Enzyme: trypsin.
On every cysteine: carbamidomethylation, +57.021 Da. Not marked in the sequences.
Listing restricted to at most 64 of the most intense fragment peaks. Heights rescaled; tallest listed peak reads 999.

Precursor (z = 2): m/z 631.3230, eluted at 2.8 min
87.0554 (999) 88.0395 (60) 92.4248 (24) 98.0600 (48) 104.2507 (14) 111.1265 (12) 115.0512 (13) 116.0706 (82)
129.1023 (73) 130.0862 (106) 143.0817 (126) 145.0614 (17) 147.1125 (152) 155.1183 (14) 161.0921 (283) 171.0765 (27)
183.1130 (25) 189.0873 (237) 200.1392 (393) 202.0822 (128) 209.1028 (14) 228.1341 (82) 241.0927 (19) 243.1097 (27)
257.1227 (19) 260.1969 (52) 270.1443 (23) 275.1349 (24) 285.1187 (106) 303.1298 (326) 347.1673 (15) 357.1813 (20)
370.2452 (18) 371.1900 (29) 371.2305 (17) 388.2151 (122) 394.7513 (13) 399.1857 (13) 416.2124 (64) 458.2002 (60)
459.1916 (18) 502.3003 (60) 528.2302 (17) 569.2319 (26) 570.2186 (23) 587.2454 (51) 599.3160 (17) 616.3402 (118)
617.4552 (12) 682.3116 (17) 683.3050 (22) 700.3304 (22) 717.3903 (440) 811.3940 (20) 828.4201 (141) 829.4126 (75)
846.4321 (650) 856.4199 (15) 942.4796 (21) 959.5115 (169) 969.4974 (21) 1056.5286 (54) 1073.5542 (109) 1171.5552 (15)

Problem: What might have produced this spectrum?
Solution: TSNIETNNQIK
Conf.: 99%

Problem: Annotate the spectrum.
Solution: 87.0554 N immonium; 129.1023 y_1-H2O+; 130.0862 y_1-NH3+; 147.1125 y_1+; 161.0921 a_2+; 171.0765 b_2-H2O+; 189.0873 b_2+; 200.1392 int(NI-CO); 202.0822 int(SN); 228.1341 int(NI); 243.1097 int(NQ); 260.1969 y_2+; 275.1349 a_3+; 285.1187 b_3-H2O+; 303.1298 b_3+; 370.2452 y_3-H2O+; 371.2305 y_3-NH3+; 399.1857 b_4-NH3+; 416.2124 b_4+; 458.2002 int(TNNQ); 502.3003 y_4+; 528.2302 b_5-NH3+; 599.3160 y_5-NH3+; 616.3402 y_5+; 717.3903 y_6+; 828.4201 y_7-H2O+; 829.4126 y_7-NH3+; 846.4321 y_7+; 942.4796 y_8-NH3+; 959.5115 y_8+; 1056.5286 y_9-NH3+; 1073.5542 y_9+

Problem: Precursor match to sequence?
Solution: Calculated m/z: 631.3228; error: +0.4 ppm.

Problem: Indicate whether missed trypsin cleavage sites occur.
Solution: None.

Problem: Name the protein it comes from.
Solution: DUF874 family protein (C2842_00635, A0AAN1JXT3, Helicobacter pylori), residues 152 to 162 (shared; other genes: 32).